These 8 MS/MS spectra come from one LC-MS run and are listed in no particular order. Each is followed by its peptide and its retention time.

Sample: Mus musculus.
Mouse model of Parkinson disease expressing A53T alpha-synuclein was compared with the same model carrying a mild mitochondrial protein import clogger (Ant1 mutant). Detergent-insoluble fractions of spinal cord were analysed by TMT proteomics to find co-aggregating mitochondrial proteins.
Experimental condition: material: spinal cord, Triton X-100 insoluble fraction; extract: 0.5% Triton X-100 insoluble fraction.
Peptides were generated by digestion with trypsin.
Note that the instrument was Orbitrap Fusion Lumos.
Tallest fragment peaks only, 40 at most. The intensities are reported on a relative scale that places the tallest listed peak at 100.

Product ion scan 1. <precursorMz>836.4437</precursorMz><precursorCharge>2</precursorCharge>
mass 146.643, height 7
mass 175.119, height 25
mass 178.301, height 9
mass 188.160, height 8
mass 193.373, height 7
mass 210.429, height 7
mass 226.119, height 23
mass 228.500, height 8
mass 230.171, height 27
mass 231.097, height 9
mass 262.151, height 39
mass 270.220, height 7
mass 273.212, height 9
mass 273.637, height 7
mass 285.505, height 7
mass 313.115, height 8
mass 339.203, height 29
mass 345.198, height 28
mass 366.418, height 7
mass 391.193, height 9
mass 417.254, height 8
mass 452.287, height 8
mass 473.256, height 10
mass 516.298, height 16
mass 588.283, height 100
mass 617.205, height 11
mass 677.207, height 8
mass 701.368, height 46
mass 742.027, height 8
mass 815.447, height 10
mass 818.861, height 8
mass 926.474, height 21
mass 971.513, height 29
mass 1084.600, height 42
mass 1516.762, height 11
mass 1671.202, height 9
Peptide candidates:
- (+229.16)-DQN(+0.98)LPQILEESR | 99%
Marked peaks:
175.119,y1
226.119,internal PQ
230.171,tag ion
262.151,y2
339.203,internal LPQ
345.198,b1
391.193,y3
452.287,internal LPQI
473.256,b2
588.283,b3
701.368,b4
926.474,b6
971.513,y8
1084.600,y9
Elution time: 95.7 minutes

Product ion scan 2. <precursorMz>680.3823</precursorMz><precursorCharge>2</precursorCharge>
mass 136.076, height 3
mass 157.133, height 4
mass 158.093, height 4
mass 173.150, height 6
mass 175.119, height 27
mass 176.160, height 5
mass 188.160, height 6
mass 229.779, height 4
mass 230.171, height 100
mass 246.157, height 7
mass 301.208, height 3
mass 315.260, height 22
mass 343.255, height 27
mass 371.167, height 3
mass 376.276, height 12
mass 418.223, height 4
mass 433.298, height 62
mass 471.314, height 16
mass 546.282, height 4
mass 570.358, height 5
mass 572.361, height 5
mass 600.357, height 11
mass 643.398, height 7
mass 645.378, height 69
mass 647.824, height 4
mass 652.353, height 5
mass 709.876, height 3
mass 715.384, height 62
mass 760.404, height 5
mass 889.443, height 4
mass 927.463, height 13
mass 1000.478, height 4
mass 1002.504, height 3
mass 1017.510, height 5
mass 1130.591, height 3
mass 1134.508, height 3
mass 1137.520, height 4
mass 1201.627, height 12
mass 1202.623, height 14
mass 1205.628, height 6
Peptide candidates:
- (+229.16)-IQEDPN(+0.98)GK(+229.16) | 99%
Marked peaks:
230.171,tag ion
315.260,a1
343.255,b1
376.276,y1
433.298,y2
471.314,b2
572.361,a3
600.357,b3
645.378,y4
715.384,b4
760.404,y5
889.443,y6
927.463,b6
1000.478,y7-17
1017.510,y7
Elution time: 53.0 minutes

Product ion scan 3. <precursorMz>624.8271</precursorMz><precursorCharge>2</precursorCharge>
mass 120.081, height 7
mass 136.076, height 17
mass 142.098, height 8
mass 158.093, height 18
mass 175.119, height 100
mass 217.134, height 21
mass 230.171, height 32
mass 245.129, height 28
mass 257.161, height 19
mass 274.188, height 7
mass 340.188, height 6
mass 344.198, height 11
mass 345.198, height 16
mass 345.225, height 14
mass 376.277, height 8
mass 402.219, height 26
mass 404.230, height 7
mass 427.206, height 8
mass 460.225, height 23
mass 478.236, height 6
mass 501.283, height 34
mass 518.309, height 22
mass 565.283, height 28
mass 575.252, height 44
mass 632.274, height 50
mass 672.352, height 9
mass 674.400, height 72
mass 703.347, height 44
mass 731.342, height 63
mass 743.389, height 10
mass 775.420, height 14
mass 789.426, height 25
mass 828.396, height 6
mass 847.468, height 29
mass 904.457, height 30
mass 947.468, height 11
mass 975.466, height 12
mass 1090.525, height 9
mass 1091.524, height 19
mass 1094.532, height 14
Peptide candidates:
- (+229.16)-DDN(+0.98)GVPFVR | 99%
Marked peaks:
120.081,immonium F
158.093,y1-17
175.119,y1
217.134,internal PF-28
230.171,tag ion
245.129,internal PF
257.161,y2-17
274.188,y2
344.198,internal VPF
345.198,b1
404.230,y3-17
460.225,b2
501.283,y4-17
518.309,y4
575.252,b3
632.274,b4
674.400,y6
703.347,a5
731.342,b5
789.426,y7
828.396,b6
904.457,y8
947.468,a7
975.466,b7
Elution time: 77.7 minutes

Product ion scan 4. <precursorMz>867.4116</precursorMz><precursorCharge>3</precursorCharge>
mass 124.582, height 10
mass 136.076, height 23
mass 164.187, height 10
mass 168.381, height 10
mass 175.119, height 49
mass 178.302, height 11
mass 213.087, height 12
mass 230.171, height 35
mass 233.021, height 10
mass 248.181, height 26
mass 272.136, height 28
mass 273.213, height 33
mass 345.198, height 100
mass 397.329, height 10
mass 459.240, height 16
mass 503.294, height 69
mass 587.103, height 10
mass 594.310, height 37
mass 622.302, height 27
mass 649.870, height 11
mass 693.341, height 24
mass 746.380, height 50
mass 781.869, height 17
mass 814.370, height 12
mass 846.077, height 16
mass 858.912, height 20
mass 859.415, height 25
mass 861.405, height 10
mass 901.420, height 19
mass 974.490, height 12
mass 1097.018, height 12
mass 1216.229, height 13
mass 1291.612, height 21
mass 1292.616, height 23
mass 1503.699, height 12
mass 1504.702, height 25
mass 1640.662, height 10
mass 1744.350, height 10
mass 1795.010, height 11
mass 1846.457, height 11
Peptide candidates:
- (+229.16)-N(+0.98)NYATM(+15.99)RPDSTEIDQDTINR | 95%
Marked peaks:
136.076,immonium Y
175.119,y1
213.087,internal PD
230.171,tag ion
272.136,y2-17
345.198,b1
459.240,b2
503.294,y4
594.310,a3
622.302,b3
693.341,b4
746.380,y6
846.077,prec-64^3
861.405,y7
974.490,y8
1291.612,y11
1292.616,y11 isotope
1503.699,y13
Elution time: 67.2 minutes

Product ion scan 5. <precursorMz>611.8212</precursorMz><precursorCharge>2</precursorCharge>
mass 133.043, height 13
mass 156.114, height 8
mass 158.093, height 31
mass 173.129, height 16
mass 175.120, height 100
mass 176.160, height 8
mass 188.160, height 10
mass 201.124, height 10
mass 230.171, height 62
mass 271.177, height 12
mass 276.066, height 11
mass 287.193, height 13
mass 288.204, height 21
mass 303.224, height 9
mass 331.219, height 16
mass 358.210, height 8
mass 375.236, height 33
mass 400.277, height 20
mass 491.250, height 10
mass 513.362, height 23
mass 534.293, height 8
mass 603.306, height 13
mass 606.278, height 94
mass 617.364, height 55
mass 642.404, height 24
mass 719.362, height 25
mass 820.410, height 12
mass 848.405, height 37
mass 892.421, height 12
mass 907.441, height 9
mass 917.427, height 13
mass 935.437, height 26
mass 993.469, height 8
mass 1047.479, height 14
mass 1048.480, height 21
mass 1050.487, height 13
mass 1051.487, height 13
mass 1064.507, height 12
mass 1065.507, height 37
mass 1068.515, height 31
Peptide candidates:
- (+229.16)-TC(+57.02)DLESLR | 99%
Marked peaks:
133.043,immonium C(cam)
158.093,y1-17
173.129,internal SL-28
175.120,y1
201.124,internal SL
230.171,tag ion
271.177,y2-17
276.066,internal C(+57.02)D
288.204,y2
303.224,a1
331.219,b1
358.210,y3-17
375.236,y3
491.250,b2
603.306,prec-17^2
606.278,b3
617.364,y5
719.362,b4
820.410,a5
848.405,b5
892.421,y7
907.441,a6
917.427,b6-18
935.437,b6
Elution time: 58.7 minutes

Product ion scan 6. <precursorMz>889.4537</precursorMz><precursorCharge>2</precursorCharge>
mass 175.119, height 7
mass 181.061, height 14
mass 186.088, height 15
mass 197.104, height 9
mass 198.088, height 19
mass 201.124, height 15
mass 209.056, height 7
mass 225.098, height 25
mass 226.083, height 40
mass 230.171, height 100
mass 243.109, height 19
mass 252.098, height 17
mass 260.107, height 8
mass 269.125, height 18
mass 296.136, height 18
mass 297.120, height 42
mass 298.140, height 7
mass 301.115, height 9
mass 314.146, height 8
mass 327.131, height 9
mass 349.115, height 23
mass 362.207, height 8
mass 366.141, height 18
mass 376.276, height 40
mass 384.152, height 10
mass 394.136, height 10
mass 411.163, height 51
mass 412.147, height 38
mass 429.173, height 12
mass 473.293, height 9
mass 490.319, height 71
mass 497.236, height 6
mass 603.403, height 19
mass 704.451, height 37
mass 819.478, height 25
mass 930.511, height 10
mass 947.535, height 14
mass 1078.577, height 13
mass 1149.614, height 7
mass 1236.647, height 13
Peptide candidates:
- QNADISAMQDTINK(+229.16) | 99%
Marked peaks:
186.088,internal NA
201.124,internal IS
225.098,b2-18
226.083,b2-17
230.171,tag ion
243.109,b2
260.107,internal MQ
296.136,b3-18
297.120,b3-17
301.115,internal NAD
314.146,b3
376.276,y1
411.163,b4-18
412.147,b4-17
429.173,b4
473.293,y2-17
490.319,y2
603.403,y3
704.451,y4
819.478,y5
930.511,y6-17
947.535,y6
1078.577,y7
1149.614,y8
1236.647,y9
Elution time: 73.4 minutes

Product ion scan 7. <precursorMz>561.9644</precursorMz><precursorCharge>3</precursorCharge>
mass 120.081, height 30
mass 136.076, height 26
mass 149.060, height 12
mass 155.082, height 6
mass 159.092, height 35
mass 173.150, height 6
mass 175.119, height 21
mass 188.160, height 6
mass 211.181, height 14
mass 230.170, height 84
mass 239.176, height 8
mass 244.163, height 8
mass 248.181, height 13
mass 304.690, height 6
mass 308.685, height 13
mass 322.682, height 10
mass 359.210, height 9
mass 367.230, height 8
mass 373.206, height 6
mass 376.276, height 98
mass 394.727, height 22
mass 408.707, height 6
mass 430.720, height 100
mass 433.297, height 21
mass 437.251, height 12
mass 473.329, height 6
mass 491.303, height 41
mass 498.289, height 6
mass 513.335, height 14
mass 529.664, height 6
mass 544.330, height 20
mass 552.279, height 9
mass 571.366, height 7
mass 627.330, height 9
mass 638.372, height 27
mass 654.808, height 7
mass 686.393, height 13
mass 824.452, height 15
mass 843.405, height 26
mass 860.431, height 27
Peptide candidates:
- (+229.16)-REETDWFDK(+229.16) | 99%
Marked peaks:
120.081,immonium F
159.092,immonium W
230.170,tag ion
322.682,b3^2
373.206,b4^2
376.276,y1
430.720,b5^2
491.303,y2
498.289,b2-17
627.330,b3-17
638.372,y3
654.808,b8^2
824.452,y4
843.405,b5-17
860.431,b5
Elution time: 80.4 minutes

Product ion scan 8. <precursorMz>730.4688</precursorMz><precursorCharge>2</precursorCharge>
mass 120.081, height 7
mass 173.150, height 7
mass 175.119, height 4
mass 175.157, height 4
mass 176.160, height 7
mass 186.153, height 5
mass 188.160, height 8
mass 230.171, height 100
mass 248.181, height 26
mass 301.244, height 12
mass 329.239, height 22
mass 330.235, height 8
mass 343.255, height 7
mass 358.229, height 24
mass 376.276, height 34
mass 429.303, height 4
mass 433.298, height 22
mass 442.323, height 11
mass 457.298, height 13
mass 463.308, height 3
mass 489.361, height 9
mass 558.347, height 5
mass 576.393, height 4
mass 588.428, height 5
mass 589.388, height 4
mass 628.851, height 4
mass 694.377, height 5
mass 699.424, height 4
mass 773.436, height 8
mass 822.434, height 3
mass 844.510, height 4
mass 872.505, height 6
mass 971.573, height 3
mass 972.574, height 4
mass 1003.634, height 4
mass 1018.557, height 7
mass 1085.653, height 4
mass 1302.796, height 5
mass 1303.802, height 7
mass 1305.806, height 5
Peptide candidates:
- (+229.16)-QVTTGGVVLK(+229.16) | 99%
Marked peaks:
230.171,tag ion
330.235,a1
358.229,b1
376.276,y1
429.303,a2
457.298,b2
489.361,y2
558.347,b3
588.428,y3
773.436,b6
844.510,a7
872.505,b7
971.573,b8
972.574,b8 isotope
1003.634,y8
Elution time: 69.7 minutes